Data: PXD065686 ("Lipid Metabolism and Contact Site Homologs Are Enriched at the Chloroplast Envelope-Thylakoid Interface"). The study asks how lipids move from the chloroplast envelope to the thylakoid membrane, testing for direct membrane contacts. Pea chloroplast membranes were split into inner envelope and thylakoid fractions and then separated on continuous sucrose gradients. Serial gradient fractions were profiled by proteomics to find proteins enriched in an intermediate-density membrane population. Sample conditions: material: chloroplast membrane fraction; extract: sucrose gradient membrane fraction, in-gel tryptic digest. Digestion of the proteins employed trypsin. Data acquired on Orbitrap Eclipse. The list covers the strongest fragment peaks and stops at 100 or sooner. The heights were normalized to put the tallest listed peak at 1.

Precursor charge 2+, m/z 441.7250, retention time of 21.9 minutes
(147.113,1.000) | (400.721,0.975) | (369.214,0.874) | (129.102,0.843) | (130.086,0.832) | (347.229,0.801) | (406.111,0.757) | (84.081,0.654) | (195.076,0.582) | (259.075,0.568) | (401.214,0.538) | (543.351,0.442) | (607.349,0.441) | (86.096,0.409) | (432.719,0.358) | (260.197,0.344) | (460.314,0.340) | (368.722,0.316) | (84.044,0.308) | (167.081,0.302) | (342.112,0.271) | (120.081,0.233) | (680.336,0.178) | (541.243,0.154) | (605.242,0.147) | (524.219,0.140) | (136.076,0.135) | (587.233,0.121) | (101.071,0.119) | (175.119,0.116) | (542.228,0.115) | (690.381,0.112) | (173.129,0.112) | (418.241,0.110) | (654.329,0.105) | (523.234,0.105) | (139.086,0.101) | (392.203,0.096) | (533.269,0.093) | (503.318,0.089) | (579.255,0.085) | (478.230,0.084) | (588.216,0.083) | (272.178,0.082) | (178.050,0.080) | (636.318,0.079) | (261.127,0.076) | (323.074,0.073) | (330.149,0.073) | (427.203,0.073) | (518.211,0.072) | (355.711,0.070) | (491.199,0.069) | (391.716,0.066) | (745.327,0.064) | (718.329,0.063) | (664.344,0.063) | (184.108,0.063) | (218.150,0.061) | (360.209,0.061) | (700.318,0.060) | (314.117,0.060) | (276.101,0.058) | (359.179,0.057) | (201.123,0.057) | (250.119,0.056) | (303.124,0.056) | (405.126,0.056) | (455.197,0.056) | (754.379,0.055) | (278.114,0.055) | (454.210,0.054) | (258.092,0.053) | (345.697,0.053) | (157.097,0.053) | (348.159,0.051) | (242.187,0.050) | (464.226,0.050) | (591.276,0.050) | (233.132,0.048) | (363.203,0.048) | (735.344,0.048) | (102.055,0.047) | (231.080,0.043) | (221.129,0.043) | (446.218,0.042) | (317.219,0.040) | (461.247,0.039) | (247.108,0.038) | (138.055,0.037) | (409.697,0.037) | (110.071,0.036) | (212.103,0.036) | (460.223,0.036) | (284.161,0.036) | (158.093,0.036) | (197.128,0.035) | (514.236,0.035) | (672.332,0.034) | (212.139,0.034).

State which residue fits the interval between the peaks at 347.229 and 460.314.
The gap equals 113.085 and corresponds to leucine or isoleucine (L/I), which has a residue mass of 113.084.

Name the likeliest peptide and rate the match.
1. QM(+15.99)M(+15.99)LSLK - very strong, 99%

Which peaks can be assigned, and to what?
Q-NH3 immonium: 84.044
K-NH3 immonium: 84.081
L/I immonium: 86.096
a1: 101.071
y1-H2O: 129.102
y1-NH3: 130.086
y1: 147.113
b2-CH4SO: 212.103
y2-H2O: 242.187
b2-H2O: 258.092
b2-NH3: 259.075
y2: 260.197
b2: 276.101
internal M(+15.99)LS-H2O: 330.149
y3: 347.229
internal M(+15.99)LS: 348.159
b3-H2O: 405.126
b3-NH3: 406.111
precursor-H2O++: 432.719
y4: 460.314
internal M(+15.99)LSL: 461.247
b4-H2O: 518.211
y5-CH4SO: 543.351
b5-H2O: 605.242
y5: 607.349
b6-H2O: 718.329
y6: 754.379

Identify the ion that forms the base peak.
The peak at m/z 147.113 belongs to y1, i.e. the last residue (K), charge 1+.

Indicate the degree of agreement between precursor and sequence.
Calculated m/z 441.7248 implies an error of +0.4 ppm.

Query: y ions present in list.
y1, y2, y3, y4, y5 and y6.